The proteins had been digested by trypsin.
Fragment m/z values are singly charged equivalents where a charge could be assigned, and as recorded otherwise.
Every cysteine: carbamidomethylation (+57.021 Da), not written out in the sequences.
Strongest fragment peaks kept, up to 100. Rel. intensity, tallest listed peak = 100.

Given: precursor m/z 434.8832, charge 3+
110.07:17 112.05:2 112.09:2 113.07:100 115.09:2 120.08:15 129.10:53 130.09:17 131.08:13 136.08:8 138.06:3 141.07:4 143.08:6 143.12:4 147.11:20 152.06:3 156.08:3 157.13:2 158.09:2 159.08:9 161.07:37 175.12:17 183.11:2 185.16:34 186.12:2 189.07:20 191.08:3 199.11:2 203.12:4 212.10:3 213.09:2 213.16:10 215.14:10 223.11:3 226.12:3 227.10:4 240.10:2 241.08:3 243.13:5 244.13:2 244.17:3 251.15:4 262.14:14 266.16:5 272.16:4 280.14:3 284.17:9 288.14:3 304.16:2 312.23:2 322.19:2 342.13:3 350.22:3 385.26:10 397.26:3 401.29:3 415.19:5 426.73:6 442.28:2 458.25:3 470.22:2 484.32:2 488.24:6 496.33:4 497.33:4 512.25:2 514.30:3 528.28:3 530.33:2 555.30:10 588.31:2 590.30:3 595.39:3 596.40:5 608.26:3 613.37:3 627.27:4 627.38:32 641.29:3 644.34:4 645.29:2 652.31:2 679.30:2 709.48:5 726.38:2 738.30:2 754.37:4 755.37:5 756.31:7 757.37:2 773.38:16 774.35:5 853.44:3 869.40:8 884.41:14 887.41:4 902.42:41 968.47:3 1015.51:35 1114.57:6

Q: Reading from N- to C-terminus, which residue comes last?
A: Lysine (K)

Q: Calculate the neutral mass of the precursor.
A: Subtract 1.00728 from the m/z and multiply the result by 3: 1301.628 Da.

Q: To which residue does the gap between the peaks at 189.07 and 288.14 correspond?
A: The two peaks differ by 99.07; this matches valine (V), residue mass 99.07.

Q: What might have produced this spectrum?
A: {"GMVLEERPEDK": "almost certain"}

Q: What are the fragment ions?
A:
  112.09 imm. R-NH3
  129.10 y1-H2O
  130.09 y1-NH3
  147.11 y1
  161.07 a2
  189.07 b2
  244.13 y2-H2O
  262.14 y2
  288.14 b3
  342.13 PED internal
  415.19 EER internal
  470.22 y4-H2O
  488.24 y4
  512.25 EERP internal
  528.28 LEER internal
  644.34 y5
  755.37 y6-H2O
  773.38 y6
  884.41 y7-H2O
  902.42 y7
  1015.51 y8
  1114.57 y9

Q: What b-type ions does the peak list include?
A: b2 and b3.

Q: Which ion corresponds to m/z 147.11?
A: For m/z 147.11, the assignment is y1: the last residue (K), charge 1+.